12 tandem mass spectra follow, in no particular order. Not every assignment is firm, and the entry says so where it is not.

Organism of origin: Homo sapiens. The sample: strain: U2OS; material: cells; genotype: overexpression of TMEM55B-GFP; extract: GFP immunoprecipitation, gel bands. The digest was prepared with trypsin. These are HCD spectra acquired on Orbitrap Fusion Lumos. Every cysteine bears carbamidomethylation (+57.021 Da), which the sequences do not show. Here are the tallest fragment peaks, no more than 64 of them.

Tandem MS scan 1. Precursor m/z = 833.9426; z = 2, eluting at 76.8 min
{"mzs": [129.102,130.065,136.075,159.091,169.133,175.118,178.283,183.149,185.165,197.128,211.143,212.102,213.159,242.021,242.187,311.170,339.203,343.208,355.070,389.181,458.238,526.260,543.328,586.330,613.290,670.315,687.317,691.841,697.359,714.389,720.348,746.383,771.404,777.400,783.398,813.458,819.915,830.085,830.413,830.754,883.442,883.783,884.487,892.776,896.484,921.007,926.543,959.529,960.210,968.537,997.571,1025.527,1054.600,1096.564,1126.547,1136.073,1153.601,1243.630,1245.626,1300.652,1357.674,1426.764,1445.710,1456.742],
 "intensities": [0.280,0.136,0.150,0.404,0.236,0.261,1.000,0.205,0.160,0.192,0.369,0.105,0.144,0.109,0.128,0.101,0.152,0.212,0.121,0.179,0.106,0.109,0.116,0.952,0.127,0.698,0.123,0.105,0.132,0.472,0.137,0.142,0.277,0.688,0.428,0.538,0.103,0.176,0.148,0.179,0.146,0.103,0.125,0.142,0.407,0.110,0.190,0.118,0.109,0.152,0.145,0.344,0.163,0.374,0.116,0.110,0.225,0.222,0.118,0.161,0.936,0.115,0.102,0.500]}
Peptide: LPVGGFAELIGSN(-17.03)GPQK, probability 45% or LPVGGFAELIGSNGPQ(-17.03)K, probability 25%
Ion assignments under the best match: 129.102 [y1-H2O]; 169.133 [int PV-CO]; 183.149 [a2]; 197.128 [int PV]; 211.143 [b2]; 311.170 [int PVGG]; 458.238 [int PVGGF]; 526.260 [y5]; 613.290 [y6]; 670.315 [y7]; 771.404 [b8]; 777.400 [y16(2+)]; 783.398 [y8]; 884.487 [b9]; 896.484 [y9]; 997.571 [b10]; 1025.527 [y10]; 1054.600 [b11]; 1096.564 [y11]; 1243.630 [y12]; 1300.652 [y13]; 1357.674 [y14]; 1456.742 [y15]

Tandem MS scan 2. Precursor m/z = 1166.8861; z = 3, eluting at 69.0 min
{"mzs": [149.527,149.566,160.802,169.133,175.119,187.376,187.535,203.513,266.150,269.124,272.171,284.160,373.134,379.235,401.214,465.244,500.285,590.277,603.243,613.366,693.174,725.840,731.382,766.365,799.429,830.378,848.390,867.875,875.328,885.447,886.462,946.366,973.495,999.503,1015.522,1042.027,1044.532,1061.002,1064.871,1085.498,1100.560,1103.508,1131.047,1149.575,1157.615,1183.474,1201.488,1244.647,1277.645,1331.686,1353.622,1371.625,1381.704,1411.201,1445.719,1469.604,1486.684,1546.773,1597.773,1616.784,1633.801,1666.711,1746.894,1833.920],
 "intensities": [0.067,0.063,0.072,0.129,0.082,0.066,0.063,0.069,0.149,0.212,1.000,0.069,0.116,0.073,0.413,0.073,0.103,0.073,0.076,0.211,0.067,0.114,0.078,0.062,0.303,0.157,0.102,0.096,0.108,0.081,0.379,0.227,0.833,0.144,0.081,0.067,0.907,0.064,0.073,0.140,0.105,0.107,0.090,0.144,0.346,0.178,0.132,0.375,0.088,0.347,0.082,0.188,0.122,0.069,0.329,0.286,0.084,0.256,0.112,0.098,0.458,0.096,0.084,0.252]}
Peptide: SSS(+79.97)EPAVHAPGTPGNPVSLSTNSSLASSGELVEPR, probability 45% or SS(+79.97)SEPAVHAPGTPGNPVSLSTNSSLASSGELVEPR, probability 35% or S(+79.97)SSEPAVHAPGTPGNPVSLSTNSSLASSGELVEPR, probability 15%
Ion assignments under the best match: 175.119 [y1]; 266.150 [int PVS-H2O]; 269.124 [int PGN]; 272.171 [y2]; 284.160 [int PVS]; 373.134 [b4-H3PO4]; 401.214 [y3]; 465.244 [int PGNPV]; 500.285 [y4]; 613.366 [y5]; 799.429 [y7]; 848.390 [b9-H3PO4]; 867.875 [b18-H2O(2+)]; 875.328 [b8]; 886.462 [y8]; 946.366 [b9]; 973.495 [y9]; 1015.522 [y20(2+)]; 1044.532 [y10]; 1103.508 [b12-H3PO4]; 1149.575 [y23(2+)]; 1157.615 [y11]; 1183.474 [b12-H2O]; 1201.488 [b12]; 1244.647 [y12]; 1331.686 [y13]; 1371.625 [b15-H3PO4]; 1445.719 [y14]; 1469.604 [b15]; 1546.773 [y15]; 1616.784 [y16-NH3]; 1633.801 [y16]; 1746.894 [y17]; 1833.920 [y18]

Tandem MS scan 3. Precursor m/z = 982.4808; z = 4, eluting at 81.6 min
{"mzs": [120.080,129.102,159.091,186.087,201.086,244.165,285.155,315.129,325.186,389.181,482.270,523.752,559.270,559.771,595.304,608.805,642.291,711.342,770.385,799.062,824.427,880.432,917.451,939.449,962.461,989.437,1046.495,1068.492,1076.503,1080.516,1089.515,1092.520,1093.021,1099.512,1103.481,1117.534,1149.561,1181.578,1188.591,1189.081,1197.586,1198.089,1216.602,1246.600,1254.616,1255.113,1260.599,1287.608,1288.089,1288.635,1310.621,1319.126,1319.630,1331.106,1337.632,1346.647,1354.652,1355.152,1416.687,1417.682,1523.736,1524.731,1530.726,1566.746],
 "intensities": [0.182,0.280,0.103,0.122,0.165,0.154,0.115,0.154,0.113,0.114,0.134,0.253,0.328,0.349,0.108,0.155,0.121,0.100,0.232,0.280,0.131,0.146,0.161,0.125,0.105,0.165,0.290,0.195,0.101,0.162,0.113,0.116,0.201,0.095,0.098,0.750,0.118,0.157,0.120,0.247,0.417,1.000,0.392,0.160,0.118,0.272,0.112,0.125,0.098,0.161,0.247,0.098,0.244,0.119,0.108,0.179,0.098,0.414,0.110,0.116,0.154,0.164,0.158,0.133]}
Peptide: KPACALEFEAVAENPLNFYHVNVEIEDINDHTPK picked at isotope +3, probability 98%
Theoretical neutral mass: 3922.8836 Da
Ion assignments: 120.080 [imm(F)]; 129.102 [y1-H2O]; 201.086 [int EA]; 244.165 [y2]; 315.129 [int AEN]; 325.186 [int NPL]; 482.270 [y4]; 523.752 [b9(2+)]; 559.270 [b10(2+)]; 559.771 [b10(2+) 13C]; 608.805 [b11(2+)]; 642.291 [int PACALE]; 711.342 [y6]; 770.385 [b7]; 824.427 [y7]; 880.432 [y15(2+)]; 917.451 [b8]; 939.449 [y8]; 1046.495 [b9]; 1068.492 [y9]; 1092.520 [y18(2+)]; 1093.021 [y18(2+) 13C]; 1099.512 [b10-H2O]; 1117.534 [b10]; 1181.578 [y10]; 1188.591 [y20-H2O(2+)]; 1189.081 [y20-NH3(2+)]; 1197.586 [y20(2+)]; 1198.089 [y20(2+) 13C]; 1216.602 [b11]; 1254.616 [y21(2+)]; 1255.113 [y21(2+) 13C]; 1310.621 [y11]; 1319.126 [y22(2+)]; 1319.630 [y22(2+) 13C]; 1354.652 [y23(2+)]; 1355.152 [y23(2+) 13C]; 1416.687 [b13]; 1417.682 [b13 13C]; 1523.736 [y13]; 1524.731 [y13 13C]; 1530.726 [b14]

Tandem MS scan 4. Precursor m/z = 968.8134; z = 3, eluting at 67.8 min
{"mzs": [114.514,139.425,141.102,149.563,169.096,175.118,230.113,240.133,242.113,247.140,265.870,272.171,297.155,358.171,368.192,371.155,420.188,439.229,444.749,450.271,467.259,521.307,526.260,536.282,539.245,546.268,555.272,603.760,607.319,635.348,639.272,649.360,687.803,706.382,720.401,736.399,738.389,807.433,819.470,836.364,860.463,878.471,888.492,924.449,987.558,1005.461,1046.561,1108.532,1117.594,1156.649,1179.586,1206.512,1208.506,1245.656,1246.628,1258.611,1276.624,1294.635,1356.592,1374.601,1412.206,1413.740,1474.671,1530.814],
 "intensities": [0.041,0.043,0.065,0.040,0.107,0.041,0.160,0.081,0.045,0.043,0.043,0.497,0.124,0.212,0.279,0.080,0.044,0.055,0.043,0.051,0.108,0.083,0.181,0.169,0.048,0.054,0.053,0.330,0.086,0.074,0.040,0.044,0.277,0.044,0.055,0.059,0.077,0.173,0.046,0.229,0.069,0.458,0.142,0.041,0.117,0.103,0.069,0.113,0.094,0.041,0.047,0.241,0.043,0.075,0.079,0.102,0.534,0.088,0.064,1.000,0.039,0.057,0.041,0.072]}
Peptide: TQQPAPLAAPAAQVSVPAPSGEPQAST(+79.97)PR, probability 75% or TQQPAPLAAPAAQVSVPAPSGEPQAS(+79.97)TPR, probability 25%
Ion assignments under the best match: 141.102 [int PA-CO]; 169.096 [int PA]; 175.118 [y1]; 230.113 [b2]; 240.133 [int AAP]; 242.113 [int PSG]; 272.171 [y2]; 297.155 [int QPA]; 358.171 [b3]; 368.192 [int PAAQ]; 371.155 [int PSGE]; 450.271 [int PAPLA]; 467.259 [int PAAQV]; 521.307 [int PAPLAA]; 526.260 [b5]; 539.245 [int PAPSGE]; 603.760 [y11(2+)]; 639.272 [y12(2+)]; 687.803 [y13(2+)]; 736.399 [b7]; 738.389 [y7-H3PO4]; 807.433 [b8]; 836.364 [y7]; 860.463 [b9-H2O]; 878.471 [b9]; 924.449 [y9-H3PO4]; 1005.461 [y20-NH3(2+)]; 1046.561 [b11]; 1108.532 [y11-H3PO4]; 1117.594 [b12]; 1206.512 [y11]; 1245.656 [b13]; 1276.624 [y13-H3PO4]; 1356.592 [y13-H2O]; 1374.601 [y13]; 1413.740 [b15-H2O]; 1530.814 [b16]

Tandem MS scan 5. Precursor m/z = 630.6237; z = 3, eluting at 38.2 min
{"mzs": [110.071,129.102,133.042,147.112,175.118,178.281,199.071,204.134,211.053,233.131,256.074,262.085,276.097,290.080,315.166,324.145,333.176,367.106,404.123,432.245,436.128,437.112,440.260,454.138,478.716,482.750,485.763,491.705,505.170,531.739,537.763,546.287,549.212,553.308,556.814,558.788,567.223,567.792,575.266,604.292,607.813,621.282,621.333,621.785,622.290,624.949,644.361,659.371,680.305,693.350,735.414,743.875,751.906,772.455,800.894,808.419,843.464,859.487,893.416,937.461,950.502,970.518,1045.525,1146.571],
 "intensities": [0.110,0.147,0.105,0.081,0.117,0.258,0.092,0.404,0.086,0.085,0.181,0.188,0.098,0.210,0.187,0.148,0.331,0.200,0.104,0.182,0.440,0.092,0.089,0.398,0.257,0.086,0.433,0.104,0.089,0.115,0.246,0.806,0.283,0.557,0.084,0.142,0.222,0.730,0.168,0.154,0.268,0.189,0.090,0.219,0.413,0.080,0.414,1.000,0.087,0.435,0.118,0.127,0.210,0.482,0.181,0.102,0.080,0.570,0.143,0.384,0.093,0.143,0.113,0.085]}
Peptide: CENTPLIGRES(+79.97)PPPSR, probability 85%
Theoretical neutral mass: 1888.8503 Da
Ion assignments: 133.042 [a1]; 175.118 [y1]; 262.085 [a2]; 290.080 [b2]; 404.123 [b3]; 482.750 [y9-H3PO4(2+)]; 505.170 [b4]; 531.739 [y9(2+)]; 553.308 [y5]; 624.949 [prec-NH3(3+)]; 644.361 [y12-H3PO4(2+)]; 693.350 [y12(2+)]; 743.875 [y13(2+)]; 751.906 [y14-H3PO4(2+)]; 800.894 [y14(2+)]

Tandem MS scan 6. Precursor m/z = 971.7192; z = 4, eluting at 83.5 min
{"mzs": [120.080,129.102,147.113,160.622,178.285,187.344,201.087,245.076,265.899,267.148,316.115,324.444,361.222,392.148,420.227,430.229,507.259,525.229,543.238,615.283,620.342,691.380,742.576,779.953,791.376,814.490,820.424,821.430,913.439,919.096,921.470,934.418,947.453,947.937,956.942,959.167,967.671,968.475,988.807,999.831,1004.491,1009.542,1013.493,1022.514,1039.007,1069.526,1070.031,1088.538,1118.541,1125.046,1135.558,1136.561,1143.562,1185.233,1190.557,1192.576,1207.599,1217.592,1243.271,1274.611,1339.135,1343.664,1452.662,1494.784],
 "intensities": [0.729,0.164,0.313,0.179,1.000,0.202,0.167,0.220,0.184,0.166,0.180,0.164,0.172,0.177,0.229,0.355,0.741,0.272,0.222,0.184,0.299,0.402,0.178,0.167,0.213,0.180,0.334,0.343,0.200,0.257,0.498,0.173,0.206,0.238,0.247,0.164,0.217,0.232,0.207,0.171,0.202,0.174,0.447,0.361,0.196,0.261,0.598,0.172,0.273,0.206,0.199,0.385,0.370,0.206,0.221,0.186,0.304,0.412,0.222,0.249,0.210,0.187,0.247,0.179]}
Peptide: EAENVAFAN(+0.98)KDQHQLDTILFFDEANTTEAISCIK, probability 35% or EAENVAFANKDQHQ(+0.98)LDTILFFDEANTTEAISCIK, probability 20% or EAENVAFANKDQ(+0.98)HQLDTILFFDEANTTEAISCIK, probability 20% or EAENVAFANKDQHQLDTILFFDEANTTEAISCIK picked at isotope +1, probability 5%
Ion assignments under the best match: 120.080 [imm(F)]; 129.102 [y1-H2O]; 147.113 [y1]; 201.087 [b2]; 245.076 [int DE]; 316.115 [int DEA]; 392.148 [int FDE]; 420.227 [y3]; 507.259 [y4]; 525.229 [b5-H2O]; 543.238 [b5]; 620.342 [y5]; 691.380 [y6]; 820.424 [y7]; 821.430 [y7 13C]; 921.470 [y8]; 947.937 [b17-H2O(2+)]; 956.942 [b17(2+)]; 1013.493 [b18(2+)]; 1022.514 [y9]; 1070.031 [b19(2+)]; 1118.541 [y10-H2O]; 1136.561 [y10]; 1143.562 [b20(2+)]; 1190.557 [y11-NH3]; 1207.599 [y11]; 1274.611 [b22(2+)]; 1339.135 [b23(2+)]

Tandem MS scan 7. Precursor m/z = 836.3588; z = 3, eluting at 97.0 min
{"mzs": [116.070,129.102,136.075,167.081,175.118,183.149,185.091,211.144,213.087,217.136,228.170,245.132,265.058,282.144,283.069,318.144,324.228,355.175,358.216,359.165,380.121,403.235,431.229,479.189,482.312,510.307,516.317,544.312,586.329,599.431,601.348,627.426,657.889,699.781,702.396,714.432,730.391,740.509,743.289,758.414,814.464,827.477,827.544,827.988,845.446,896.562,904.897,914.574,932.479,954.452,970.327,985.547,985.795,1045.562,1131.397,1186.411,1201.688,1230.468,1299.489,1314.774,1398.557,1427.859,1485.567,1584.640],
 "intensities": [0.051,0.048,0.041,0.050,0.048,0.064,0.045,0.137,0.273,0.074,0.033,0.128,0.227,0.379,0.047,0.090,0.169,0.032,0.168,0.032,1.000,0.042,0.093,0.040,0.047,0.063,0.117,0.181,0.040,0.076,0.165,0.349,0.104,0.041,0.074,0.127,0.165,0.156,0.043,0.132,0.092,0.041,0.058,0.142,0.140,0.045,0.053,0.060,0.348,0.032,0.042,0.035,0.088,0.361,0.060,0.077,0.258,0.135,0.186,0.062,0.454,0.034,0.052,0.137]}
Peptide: GYPLLWPAPCCSCHSELVPS(+79.97)P, probability 90%
Theoretical neutral mass: 2506.0521 Da
Ion assignments: 116.070 [y1]; 136.075 [imm(Y)]; 185.091 [y2-H3PO4]; 265.058 [y2-H2O]; 282.144 [y3-H3PO4]; 283.069 [y2]; 318.144 [b3]; 324.228 [int PLL]; 355.175 [int WPA]; 380.121 [y3]; 403.235 [a4]; 431.229 [b4]; 479.189 [y4]; 510.307 [int PLLW]; 516.317 [a5]; 544.312 [b5]; 702.396 [a6]; 730.391 [b6]

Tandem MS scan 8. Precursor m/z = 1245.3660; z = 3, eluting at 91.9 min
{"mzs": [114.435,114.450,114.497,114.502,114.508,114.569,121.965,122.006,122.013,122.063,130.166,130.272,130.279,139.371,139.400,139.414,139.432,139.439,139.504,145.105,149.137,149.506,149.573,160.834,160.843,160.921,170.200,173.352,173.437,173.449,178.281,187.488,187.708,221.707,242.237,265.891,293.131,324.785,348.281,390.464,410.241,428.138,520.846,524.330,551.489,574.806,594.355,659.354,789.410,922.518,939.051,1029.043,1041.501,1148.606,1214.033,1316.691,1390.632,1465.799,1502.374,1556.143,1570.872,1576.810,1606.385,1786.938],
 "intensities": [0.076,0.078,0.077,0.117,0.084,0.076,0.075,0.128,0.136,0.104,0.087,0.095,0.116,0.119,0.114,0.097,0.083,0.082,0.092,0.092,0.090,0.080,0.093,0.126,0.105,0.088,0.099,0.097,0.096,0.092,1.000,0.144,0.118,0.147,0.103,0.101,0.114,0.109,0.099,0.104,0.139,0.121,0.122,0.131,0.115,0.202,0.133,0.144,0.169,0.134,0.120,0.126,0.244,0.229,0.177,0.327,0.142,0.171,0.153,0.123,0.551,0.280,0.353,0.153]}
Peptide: unknown

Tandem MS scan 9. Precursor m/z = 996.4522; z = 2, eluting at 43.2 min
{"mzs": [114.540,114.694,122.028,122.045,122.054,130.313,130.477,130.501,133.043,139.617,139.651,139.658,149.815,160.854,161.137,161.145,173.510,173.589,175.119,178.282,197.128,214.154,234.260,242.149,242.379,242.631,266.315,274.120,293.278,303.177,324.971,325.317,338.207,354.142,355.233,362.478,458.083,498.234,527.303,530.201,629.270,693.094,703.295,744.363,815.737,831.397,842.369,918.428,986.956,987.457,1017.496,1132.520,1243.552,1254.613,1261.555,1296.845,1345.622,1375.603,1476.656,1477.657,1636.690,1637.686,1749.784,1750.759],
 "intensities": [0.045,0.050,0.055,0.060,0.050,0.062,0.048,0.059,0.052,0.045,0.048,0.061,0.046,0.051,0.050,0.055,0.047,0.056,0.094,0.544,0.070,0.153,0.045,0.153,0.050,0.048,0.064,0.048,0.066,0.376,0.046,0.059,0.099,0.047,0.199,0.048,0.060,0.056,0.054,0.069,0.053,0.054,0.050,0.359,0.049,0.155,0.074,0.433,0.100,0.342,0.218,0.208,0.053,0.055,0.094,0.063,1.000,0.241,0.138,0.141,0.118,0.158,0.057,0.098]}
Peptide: QLLCTNEDVSSPASADQR picked at isotope +1, probability 45% or QLLCTN(+0.98)EDVSSPASADQR, probability 15%
Ion assignments under the best match: 133.043 [imm(C(cam))]; 175.119 [y1]; 214.154 [a2]; 242.149 [b2]; 274.120 [int LC]; 303.177 [y2]; 338.207 [b3-NH3]; 355.233 [b3]; 498.234 [b4-NH3]; 744.363 [y7]; 831.397 [y8]; 842.369 [b7-NH3]; 918.428 [y9]; 986.956 [prec-H2O(2+)]; 987.457 [prec-NH3(2+)]; 1017.496 [y10]; 1132.520 [y11]; 1243.552 [y12-H2O]; 1261.555 [y12]; 1375.603 [y13]; 1476.656 [y14]; 1477.657 [y14 13C]; 1636.690 [y15]; 1637.686 [y15 13C]; 1749.784 [y16]

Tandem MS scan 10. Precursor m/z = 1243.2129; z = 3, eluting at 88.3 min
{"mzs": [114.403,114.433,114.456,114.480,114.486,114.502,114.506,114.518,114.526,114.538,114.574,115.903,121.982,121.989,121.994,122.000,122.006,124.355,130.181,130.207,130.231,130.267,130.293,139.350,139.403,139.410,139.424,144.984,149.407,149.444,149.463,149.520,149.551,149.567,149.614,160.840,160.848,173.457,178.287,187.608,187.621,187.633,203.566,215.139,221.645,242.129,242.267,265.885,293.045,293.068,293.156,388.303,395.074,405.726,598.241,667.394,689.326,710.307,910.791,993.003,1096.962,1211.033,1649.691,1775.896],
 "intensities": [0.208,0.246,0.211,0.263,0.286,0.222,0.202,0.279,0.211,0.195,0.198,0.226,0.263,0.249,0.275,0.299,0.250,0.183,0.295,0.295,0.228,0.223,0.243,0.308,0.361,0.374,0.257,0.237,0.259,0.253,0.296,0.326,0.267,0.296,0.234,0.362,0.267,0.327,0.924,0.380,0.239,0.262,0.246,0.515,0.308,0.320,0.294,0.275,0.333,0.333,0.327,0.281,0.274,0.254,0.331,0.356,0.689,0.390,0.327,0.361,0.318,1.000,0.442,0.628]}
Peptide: TLINPKPCGQFCCCEVLGCEWEDAISYYTR picked at isotope +1, probability 55%
Ion assignments: 215.139 [b2]; 689.326 [y5]; 1649.691 [y13]

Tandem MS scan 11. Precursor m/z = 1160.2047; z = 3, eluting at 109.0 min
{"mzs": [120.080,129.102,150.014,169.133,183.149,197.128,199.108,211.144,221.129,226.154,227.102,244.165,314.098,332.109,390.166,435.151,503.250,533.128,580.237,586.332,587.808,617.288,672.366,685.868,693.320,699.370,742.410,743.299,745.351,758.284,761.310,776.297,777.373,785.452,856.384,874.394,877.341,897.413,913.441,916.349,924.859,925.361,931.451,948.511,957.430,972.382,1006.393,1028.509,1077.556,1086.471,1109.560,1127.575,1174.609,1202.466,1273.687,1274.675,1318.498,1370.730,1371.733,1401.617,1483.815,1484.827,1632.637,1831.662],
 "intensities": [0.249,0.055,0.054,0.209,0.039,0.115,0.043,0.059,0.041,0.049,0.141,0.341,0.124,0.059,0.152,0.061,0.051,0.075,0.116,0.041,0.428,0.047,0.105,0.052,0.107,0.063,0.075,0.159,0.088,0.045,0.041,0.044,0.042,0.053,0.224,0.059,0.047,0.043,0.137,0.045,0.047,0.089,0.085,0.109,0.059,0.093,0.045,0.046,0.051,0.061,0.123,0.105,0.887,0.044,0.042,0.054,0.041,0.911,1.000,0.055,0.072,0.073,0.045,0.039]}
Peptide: YS(+79.97)SDPTGALTEDSIDDTFLPVPEYINQSVPK, probability 55% or YSS(+79.97)DPTGALTEDSIDDTFLPVPEYINQSVPK, probability 30%
Ion assignments under the best match: 120.080 [imm(F)]; 129.102 [y1-H2O]; 169.133 [int PV-CO]; 183.149 [int LP-CO]; 197.128 [int PV]; 199.108 [int PT]; 211.144 [int LP]; 226.154 [y2-H2O]; 227.102 [int PE]; 244.165 [y2]; 314.098 [int EDS-H2O]; 332.109 [int EDS]; 390.166 [int PEY]; 435.151 [b4-H3PO4]; 503.250 [int PEYI]; 533.128 [b4]; 587.808 [y10(2+)]; 617.288 [int PEYIN]; 672.366 [y6]; 685.868 [y12(2+)]; 699.370 [int PVPEYI]; 742.410 [y13(2+)]; 745.351 [int PEYINQ]; 761.310 [b8-H3PO4]; 785.452 [y7]; 874.394 [b9-H3PO4]; 948.511 [y8]; 1077.556 [y9]; 1174.609 [y10]; 1202.466 [b11]; 1273.687 [y11]; 1370.730 [y12]; 1371.733 [y12 13C]; 1483.815 [y13]; 1484.827 [y13 13C]; 1632.637 [b15]

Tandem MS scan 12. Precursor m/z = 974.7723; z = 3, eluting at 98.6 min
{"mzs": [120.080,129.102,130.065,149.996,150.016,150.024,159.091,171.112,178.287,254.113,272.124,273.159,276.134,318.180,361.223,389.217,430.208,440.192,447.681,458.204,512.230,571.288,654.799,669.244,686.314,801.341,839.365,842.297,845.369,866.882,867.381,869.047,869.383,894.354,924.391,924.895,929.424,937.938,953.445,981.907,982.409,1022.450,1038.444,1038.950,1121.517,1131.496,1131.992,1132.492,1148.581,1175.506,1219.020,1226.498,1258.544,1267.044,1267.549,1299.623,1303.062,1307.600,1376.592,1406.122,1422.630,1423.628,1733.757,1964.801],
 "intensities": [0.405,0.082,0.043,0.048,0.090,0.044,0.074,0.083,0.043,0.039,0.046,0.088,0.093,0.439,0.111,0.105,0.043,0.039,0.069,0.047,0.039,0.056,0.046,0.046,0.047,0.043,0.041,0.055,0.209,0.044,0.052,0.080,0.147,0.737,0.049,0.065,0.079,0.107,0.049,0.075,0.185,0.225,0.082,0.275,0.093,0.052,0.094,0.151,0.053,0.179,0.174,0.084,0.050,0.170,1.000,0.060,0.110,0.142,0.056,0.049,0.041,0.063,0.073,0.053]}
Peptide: not identified